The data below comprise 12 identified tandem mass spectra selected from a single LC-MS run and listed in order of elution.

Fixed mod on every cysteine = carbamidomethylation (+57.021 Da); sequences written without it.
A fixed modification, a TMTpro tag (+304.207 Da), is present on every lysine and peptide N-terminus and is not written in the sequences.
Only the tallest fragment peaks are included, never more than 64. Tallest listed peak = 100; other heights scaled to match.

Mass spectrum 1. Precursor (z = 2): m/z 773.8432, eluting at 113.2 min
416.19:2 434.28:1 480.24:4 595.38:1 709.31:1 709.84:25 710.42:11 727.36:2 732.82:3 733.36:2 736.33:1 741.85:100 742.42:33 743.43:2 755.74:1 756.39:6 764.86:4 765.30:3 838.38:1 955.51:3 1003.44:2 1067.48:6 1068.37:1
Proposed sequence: EM(ox)QENDASM(ox)R
Match confidence: high, 90%
Molecular formula: C53[13C]7H100N16[15N]2O25S2
Matched intensity: 8%
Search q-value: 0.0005
Source protein: Cytochrome b-c1 complex subunit 1, mitochondrial (UQCRC1, P31930)
Explained peaks: 1067.48 b(6), 764.86 precursor-H2O++, 480.24 y(4), 1068.37 b(6) iso1, 434.28 b(1)

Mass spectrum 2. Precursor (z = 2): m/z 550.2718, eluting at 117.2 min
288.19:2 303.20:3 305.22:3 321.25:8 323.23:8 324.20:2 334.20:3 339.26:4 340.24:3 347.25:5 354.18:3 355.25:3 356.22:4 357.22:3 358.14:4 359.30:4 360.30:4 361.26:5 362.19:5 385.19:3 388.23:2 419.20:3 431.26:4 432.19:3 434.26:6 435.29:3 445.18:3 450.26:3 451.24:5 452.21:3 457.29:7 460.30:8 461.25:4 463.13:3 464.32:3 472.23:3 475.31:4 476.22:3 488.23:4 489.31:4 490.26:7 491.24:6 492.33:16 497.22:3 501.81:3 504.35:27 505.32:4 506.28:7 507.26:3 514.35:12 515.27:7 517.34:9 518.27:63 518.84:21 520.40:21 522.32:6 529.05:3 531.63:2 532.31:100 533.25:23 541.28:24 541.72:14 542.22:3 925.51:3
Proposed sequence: GTM(ox)EADR
Match confidence: high, 90%
Molecular formula: C37[13C]7H75N11[15N]2O17S
Matched intensity: 9%
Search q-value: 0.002
Source protein: Serine/threonine-protein kinase Nek9 (NEK9, Q8TD19)
Explained peaks: 541.28 precursor-H2O++, 490.26 y(4), 361.26 y(3), 362.19 b(1), 334.20 a(1), 925.51 b(6), 472.23 y(4)-H2O

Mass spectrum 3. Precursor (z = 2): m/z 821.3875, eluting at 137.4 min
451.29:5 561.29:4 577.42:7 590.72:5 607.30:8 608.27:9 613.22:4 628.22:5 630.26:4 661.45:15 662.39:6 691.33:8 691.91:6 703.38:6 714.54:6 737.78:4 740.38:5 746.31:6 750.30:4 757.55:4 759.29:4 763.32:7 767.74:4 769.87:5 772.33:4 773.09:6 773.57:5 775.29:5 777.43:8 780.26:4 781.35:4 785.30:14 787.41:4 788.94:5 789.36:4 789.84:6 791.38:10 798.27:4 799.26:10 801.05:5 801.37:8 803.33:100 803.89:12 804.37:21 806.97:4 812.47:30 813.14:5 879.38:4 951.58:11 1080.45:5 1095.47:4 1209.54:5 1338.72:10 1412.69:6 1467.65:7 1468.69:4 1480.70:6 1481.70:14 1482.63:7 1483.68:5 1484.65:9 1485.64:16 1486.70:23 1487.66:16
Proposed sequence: GAEETSWSGEER
Match confidence: high, 90%
Molecular formula: C62[13C]7H105N17[15N]2O27
Matched intensity: 17%
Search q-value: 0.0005
Source protein: Splicing factor, arginine/serine-rich 19 (SCAF1, Q9H7N4)
Explained peaks: 812.47 precursor-H2O++, 951.58 y(8), 1338.72 b(10), 691.33 b(4), 763.32 y(6), 1467.65 b(11), 577.42 y(5), 746.31 y(6)-NH3, 1080.45 y(9), 879.38 b(6), 1468.69 b(11) iso1

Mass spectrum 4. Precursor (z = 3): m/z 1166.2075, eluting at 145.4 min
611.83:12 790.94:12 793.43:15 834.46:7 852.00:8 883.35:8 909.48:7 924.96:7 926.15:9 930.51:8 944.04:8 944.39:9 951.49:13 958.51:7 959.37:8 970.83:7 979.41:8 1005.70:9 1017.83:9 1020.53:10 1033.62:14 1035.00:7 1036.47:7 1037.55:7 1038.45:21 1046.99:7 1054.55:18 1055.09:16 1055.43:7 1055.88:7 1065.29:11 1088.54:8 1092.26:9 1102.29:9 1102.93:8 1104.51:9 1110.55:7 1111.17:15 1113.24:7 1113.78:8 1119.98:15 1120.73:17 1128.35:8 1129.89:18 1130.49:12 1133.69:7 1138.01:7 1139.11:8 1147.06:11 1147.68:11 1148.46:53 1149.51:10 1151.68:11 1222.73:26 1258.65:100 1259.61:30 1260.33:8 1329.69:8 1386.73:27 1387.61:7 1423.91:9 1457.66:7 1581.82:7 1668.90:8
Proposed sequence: DNSTASASLASNGTSGGQEAGAPEEEEDELLR
Match confidence: high, 90%
Molecular formula: C134[13C]7H227N39[15N]2O62
Matched intensity: 44%
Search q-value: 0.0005
Source protein: Remodeling and spacing factor 1 (RSF1, Q96T23)
Explained peaks: 1258.65 y(10), 1259.61 y(10) iso1, 1386.73 y(12), 1222.73 b(10), 1038.45 b(8), 1119.98 b(22)++, 1111.17 b(22)-H2O++, 793.43 b(5), 951.49 b(7), 1151.68 b(9), 1020.53 b(19)++ or b(8)-H2O, 1329.69 y(11), 1668.90 b(15), 1457.66 y(13), 958.51 y(18)++, 1138.01 y(22)++, 1387.61 y(12) iso1, 1581.82 b(14), 1046.99 b(20)-H2O++, 1037.55 y(20)++, 1133.69 b(9)-H2O

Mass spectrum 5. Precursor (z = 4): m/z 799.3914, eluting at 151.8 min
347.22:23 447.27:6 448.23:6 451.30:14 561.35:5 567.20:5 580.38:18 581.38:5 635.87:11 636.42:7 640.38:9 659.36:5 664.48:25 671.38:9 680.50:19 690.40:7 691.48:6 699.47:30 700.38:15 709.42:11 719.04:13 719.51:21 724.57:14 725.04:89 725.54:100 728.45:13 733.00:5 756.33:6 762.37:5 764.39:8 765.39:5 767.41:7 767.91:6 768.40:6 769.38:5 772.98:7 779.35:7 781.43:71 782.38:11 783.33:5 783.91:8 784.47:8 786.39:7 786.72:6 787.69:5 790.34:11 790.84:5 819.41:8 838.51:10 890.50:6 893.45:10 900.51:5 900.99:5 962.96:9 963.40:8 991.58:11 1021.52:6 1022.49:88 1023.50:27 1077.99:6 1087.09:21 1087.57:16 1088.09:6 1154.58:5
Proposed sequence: SEENEEPM(ox)ETDQNAKEEEK
Match confidence: very high, 99%
Molecular formula: C113[13C]21H215N27[15N]6O53S
Matched intensity: 37%
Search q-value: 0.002
Source protein: Heat shock 70 kDa protein 4 (HSPA4, P34932)
Explained peaks: 725.04 y(13)+++, 1022.49 b(6), 1023.50 b(6) iso1, 1087.09 y(13)++, 580.38 y(2), 451.30 y(1), 728.45 y(7)++, 635.87 y(5)++, 709.42 y(3), 893.45 b(5), 838.51 y(4), 671.38 y(6)++, 962.96 b(14)++, 764.39 b(4), 581.38 y(2) iso1, 900.51 y(10)++

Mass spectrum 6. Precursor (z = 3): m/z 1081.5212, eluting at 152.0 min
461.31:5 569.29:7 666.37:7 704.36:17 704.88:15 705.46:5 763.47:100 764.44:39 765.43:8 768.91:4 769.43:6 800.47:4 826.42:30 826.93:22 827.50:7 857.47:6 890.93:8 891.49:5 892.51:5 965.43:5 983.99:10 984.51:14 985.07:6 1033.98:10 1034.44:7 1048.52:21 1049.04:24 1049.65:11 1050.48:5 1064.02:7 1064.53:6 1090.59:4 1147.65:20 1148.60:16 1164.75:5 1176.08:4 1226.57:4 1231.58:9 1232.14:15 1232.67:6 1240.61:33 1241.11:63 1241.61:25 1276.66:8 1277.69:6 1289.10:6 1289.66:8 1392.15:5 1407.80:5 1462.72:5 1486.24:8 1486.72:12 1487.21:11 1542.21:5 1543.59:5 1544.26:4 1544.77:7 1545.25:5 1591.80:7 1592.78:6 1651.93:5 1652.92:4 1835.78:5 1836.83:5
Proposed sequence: RPGGAGGPPIQDEDEGEEGPTEPPPAEPR
Match confidence: very high, 99%
Molecular formula: C131[13C]7H213N37[15N]2O51
Matched intensity: 56%
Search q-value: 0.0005
Source protein: Protein phosphatase 1 regulatory subunit 12C (PPP1R12C, Q9BZL4)
Explained peaks: 763.47 y(7), 764.44 y(7) iso1, 1240.61 b(22)++, 826.42 b(14)++, 1048.52 b(18)++, 1147.65 y(11), 704.36 b(12)++, 1148.60 y(11) iso1, 983.99 b(17)++, 1231.58 b(22)-H2O++, 1486.24 b(27)++, 890.93 b(15)++, 1276.66 y(12), 1591.80 y(15), 569.29 y(5), 666.37 y(6), 857.47 b(7), 1277.69 y(12) iso1, 1592.78 y(15) iso1, 1289.10 b(23)++, 461.31 b(1), 1462.72 y(14), 1164.75 b(10), 1651.93 b(14), 1835.78 y(17), 892.51 y(8), 1836.83 y(17) iso1, 1407.80 b(12), 768.91 b(13)++, 1176.08 b(21)++, 1090.59 y(10), 800.47 b(6), 1652.92 b(14) iso1

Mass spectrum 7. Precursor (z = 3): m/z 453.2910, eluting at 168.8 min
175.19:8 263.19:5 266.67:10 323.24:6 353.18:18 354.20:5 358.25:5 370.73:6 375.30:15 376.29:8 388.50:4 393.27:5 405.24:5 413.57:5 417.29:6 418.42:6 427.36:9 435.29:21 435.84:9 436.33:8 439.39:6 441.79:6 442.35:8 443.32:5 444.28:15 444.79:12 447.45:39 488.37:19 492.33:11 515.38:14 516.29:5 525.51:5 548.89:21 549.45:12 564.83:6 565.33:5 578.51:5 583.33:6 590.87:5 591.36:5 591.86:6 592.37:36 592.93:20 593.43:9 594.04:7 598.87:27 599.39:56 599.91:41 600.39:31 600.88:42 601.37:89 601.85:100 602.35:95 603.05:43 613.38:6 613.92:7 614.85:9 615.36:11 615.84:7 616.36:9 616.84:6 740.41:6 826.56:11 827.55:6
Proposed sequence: ARPQLILSR
Match confidence: very high, 99%
Molecular formula: C54[13C]7H109N17[15N]2O15
Matched intensity: 27%
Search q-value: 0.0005
Source protein: Polynucleotide 5'-hydroxyl-kinase NOL9 (NOL9, Q5SY16)
Explained peaks: 601.37 y(5) or a(3), 447.45 precursor-H2O+++, 592.37 b(8)++, 548.89 b(7)++, 488.37 y(4), 375.30 y(3), 515.38 b(2)-NH3, 826.56 y(7), 266.67 b(2)++, 435.84 b(5)++, 175.19 y(1), 827.55 y(7) iso1, 358.25 y(3)-NH3, 516.29 b(2)-NH3 iso1

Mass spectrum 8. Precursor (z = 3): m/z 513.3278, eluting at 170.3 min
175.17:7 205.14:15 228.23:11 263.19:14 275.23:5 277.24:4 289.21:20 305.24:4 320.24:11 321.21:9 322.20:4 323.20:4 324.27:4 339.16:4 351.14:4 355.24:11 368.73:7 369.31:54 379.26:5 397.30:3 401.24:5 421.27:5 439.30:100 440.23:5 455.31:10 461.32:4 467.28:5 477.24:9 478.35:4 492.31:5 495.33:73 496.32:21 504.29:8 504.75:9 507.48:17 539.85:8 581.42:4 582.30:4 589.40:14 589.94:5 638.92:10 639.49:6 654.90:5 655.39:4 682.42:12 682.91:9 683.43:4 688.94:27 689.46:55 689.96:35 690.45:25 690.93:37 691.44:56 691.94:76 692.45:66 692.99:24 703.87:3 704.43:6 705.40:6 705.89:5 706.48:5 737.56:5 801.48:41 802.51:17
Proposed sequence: KPPFVVSR
Match confidence: high, 90%
Molecular formula: C60[13C]14H122N14[15N]4O16
Matched intensity: 19%
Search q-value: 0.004
Source protein: 5-taurinomethyluridine-[tRNA] synthase subunit MTO1, mitochondrial (MTO1, Q9Y2Z2)
Explained peaks: 369.31 b(1)++, 801.48 y(7), 802.51 y(7) iso1, 507.48 precursor-H2O+++, 589.40 b(5)++, 682.42 b(7)++, 638.92 b(6)++, 539.85 b(4)++, 175.17 y(1), 704.43 y(6), 737.56 b(1), 401.24 y(7)++

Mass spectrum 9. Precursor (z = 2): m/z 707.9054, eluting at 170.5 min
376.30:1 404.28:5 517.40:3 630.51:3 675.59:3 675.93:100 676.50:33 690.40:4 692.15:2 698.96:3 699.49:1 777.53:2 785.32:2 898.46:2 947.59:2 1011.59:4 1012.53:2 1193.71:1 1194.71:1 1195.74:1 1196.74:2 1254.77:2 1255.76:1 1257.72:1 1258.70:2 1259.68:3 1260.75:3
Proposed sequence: VLIFSQM(ox)TR
Match confidence: high, 90%
Molecular formula: C57[13C]7H108N14[15N]2O17S
Matched intensity: 13%
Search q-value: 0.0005
Explained peaks: 404.28 b(1), 1011.59 y(8), 517.40 b(2), 630.51 b(3), 698.96 precursor-H2O++, 898.46 y(7), 1012.53 y(8) iso1, 777.53 b(4), 376.30 a(1)

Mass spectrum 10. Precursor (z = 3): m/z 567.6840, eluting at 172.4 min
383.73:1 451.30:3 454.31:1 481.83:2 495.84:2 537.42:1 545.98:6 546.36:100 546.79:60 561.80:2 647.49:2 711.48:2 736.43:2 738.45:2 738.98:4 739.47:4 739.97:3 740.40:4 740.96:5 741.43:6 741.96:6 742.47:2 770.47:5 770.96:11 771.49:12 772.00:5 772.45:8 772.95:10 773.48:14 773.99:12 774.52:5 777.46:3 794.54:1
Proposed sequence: RIGYPVM(ox)IK
Match confidence: high, 90%
Molecular formula: C66[13C]14H135N15[15N]4O18S
Matched intensity: 35%
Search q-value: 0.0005
Source protein: Methylcrotonoyl-CoA carboxylase subunit alpha, mitochondrial (MCCC1, Q96RQ3)
Explained peaks: 546.36 a(2) or y(2)-H2O, 451.30 y(1), 495.84 b(6)++, 794.54 b(4)

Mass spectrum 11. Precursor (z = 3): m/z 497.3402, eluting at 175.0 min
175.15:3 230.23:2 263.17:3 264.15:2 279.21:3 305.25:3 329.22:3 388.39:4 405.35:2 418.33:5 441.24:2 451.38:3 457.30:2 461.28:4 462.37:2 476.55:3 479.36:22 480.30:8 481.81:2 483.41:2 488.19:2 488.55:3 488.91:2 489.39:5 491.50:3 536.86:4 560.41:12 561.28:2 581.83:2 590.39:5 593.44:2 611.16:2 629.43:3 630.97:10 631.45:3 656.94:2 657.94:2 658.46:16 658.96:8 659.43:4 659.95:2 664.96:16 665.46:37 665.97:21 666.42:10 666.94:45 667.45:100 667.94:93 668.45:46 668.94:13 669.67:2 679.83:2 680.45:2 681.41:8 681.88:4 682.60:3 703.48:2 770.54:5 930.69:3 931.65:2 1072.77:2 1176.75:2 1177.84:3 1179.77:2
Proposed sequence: LAAPLLKR
Match confidence: high, 90%
Molecular formula: C57[13C]14H126N14[15N]4O15
Matched intensity: 12%
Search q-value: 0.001
Source protein: Delta-1-pyrroline-5-carboxylate synthase (ALDH18A1, P54886)
Explained peaks: 658.46 b(7)++, 560.41 b(3), 418.33 b(1), 590.39 y(2)-NH3, 770.54 b(5), 489.39 b(2), 536.86 y(7)++, 461.28 a(2), 175.15 y(1), 491.50 precursor-H2O+++, 930.69 y(5), 703.48 y(3)-NH3, 561.28 b(3) iso1, 1072.77 y(7), 931.65 y(5) iso1

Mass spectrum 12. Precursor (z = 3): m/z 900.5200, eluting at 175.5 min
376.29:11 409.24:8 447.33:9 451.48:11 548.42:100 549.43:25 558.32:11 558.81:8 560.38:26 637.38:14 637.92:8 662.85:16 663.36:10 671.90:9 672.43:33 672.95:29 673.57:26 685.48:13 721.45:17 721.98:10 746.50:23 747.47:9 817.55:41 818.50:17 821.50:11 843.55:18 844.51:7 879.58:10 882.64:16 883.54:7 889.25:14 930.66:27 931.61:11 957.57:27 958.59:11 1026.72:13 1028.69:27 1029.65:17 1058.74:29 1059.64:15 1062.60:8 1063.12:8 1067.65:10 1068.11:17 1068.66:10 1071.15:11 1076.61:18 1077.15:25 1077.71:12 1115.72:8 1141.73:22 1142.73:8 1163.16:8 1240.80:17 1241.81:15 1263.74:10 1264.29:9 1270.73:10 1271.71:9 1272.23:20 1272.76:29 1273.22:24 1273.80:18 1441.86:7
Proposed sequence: AALWALQGGTSVVIANGTHPK
Match confidence: very high, 99%
Molecular formula: C110[13C]14H201N29[15N]4O33
Matched intensity: 58%
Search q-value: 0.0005
Source protein: Delta-1-pyrroline-5-carboxylate synthase (ALDH18A1, P54886)
Explained peaks: 548.42 y(2), 817.55 b(5), 1058.74 b(7), 1028.69 y(7), 957.57 y(6), 930.66 b(6), 560.38 b(3), 549.43 y(2) iso1, 746.50 b(4), 1141.73 y(8), 1076.61 b(19)++, 843.55 y(5), 1029.65 y(7) iso1, 1240.80 y(9), 721.45 b(12)-H2O++, 818.50 b(5) iso1, 1241.81 y(9) iso1, 1059.64 b(7) iso1, 637.38 b(10)++, 685.48 y(3), 376.29 b(1), 451.48 y(1), 821.50 y(14)++, 931.61 b(6) iso1, 958.59 y(6) iso1, 1067.65 b(19)-H2O++, 671.90 b(11)-H2O++, 747.47 b(4) iso1, 447.33 b(2), 1115.72 b(8), 1142.73 y(8) iso1, 844.51 y(5) iso1, 1441.86 b(12)-H2O

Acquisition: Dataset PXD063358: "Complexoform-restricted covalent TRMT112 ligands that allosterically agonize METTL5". Sample from Homo sapiens. Chemical proteomic (activity-based protein profiling) study of bicyclopyrrolidine acrylamide stereoprobes to find proteins they engage stereoselectively in human cancer cells, leading to a TRMT112 ligand that acts only in the METTL5 complex. These runs are fractions of one TMT multiplex from protein-directed ABPP in Ramos cells pretreated with non-alkyne competitors or DMSO and then with stereomatched alkyne probes. Ramos cells treated with competitors (50 µM, 3 h) then alkyne probes (10 µM, 1 h); lysate click-conjugated to biotin-azide, streptavidin-enriched, on-bead trypsin digest, TMT labelled, fractionated; C18 nanoLC, Orbitrap MS3-based TMT quantification. Sample conditions: strain: Ramos; material: cells; extract: streptavidin enrichment of probe-labelled proteins (protein-directed ABPP); method: TMT multiplex, MS3, Orbitrap; multiplexed conditions: DMSO or competitors FWG-1A, FWG-1B, FWG-2A, FWG-2B (50 µM, 3 h) followed by alkyne probes FWG-3A, FWG-3B, FWG-4A, FWG-4B (10 µM, 1 h); fraction: 02. Enzymatic digestion was performed using trypsin. Fragment ions were generated by CID. Low-resolution MS/MS; allow 0.5 m/z on fragment masses.